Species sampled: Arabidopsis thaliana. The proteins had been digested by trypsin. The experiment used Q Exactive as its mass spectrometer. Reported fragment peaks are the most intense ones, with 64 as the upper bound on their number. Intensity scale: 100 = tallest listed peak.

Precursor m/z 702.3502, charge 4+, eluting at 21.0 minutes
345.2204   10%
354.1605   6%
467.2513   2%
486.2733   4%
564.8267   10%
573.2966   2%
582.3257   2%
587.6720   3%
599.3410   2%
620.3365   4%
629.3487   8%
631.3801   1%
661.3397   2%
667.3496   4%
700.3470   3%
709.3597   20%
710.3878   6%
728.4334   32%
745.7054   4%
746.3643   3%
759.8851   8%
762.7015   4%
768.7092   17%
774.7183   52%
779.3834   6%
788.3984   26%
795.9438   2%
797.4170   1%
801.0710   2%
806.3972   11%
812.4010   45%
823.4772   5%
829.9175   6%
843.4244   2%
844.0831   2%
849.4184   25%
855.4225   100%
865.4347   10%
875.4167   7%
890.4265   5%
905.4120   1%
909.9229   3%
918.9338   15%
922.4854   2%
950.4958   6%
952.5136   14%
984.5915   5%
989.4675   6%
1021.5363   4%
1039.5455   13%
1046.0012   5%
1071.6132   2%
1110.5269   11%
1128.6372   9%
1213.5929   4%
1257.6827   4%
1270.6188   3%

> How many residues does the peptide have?
A total of 26 residues.

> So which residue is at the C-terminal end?
Lysine, symbol K.

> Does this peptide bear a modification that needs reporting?
Yes, namely propionamide on C10 and carbamidomethylation on C13.

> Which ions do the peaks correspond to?
| m/z | ion |
|---|---|
| 631.3801 | y6 |
| 728.4334 | y7 |
| 984.5915 | y10 |
| 1071.6132 | y11 |
| 1128.6372 | y12 |
| 564.8267 | y12++ |
| 1257.6827 | y13 |
| 629.3487 | y13++ |
| 709.3597 | y14++ |
| 759.8851 | y15++ |
| 788.3984 | y16++ |
| 875.4167 | y17++ |
| 918.9338 | y18++ |
| 745.7054 | y21+++ |
| 774.7183 | y22+++ |
| 812.4010 | y23+++ |
| 855.4225 | y24+++ |
| 620.3365 | y13-H2O++ |
| 700.3470 | y14-H2O++ |
| 779.3834 | y16-H2O++ |
| 909.9229 | y18-H2O++ |
| 354.1605 | b3-H2O |
| 467.2513 | b4-H2O |
| 710.3878 | b6-H2O |
| 823.4772 | b7-H2O |
| 952.5136 | b8-H2O |
| 1039.5455 | b9-H2O |
| 1213.5929 | b10-H2O |
| 1270.6188 | b11-H2O |
| 582.3257 | PGTKPT internal |

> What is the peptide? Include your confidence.
EIEISRLESC[Propionamide]GTC[Carbamidomethyl]EGSGAKPGTKPTK [fairly high]

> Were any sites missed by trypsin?
Missed cleavage count: 1; located after R6.